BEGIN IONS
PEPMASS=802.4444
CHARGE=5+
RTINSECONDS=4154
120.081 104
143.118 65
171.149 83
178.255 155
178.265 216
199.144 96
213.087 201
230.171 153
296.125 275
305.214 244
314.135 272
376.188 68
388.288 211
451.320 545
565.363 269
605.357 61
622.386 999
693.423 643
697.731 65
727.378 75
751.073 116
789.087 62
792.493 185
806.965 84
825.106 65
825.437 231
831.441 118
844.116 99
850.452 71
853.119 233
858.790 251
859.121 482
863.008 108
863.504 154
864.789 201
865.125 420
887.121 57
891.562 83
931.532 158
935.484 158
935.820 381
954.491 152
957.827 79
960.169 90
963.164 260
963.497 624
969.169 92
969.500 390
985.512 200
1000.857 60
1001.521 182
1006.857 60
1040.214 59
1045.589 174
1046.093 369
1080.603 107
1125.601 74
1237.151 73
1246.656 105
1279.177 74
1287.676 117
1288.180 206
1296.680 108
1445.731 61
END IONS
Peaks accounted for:
y3 622.386
y4 693.423
y1 451.320
b20(3+) 13C 865.125
b22(3+) 13C 935.820
b15(2+) 13C 1046.093
internal TPD-H2O 296.125
internal TPD 314.135
y2 565.363
tag ion 305.214
b20-NH3(2+) 1288.180
b20(3+) 864.789
b8 985.512
y5 792.493
b15(2+) 1045.589
b13(2+) 931.532
b22(3+) 935.484
b12(2+) 13C 863.504
b20-H2O(2+) 1287.676
b12(2+) 863.008
b20(2+) 1296.680
imm. F 120.081
b23(3+) 969.169
y6 891.562
b16(2+) 1125.601
b19-H2O(2+) 1237.151
b3 376.188
y3-NH3 605.357
b24(3+) 1006.857
Best match: IDFVPRQEPPK[+304.2071]IHLDC[+57.0215]PGSTPDTIVVVAGNK[+304.2071] (prob. 0.99)
Calculated monoisotopic mass: 4007.1800 Da
Intensity explained: 56%
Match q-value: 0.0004
From protein: Myosin-binding protein C, cardiac-type (Mybpc3, Q3UIK0)
Protein positions: 640-670
Measured neutral mass: 4007.186 Da
Residues the ladder does not order: I1-F3, V4-E8, P9-I12, L14-D15, P17-T20, P21-D22

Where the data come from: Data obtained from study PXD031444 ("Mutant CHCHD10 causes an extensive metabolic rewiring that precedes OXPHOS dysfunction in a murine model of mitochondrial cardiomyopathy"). organism=Mus musculus. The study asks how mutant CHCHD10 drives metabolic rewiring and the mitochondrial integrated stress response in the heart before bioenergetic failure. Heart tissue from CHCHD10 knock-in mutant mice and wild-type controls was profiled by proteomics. Sample details: material: heart. Peptides were produced with trypsin as the protease. Note that the data were acquired on Orbitrap Fusion Lumos with HCD fragmentation.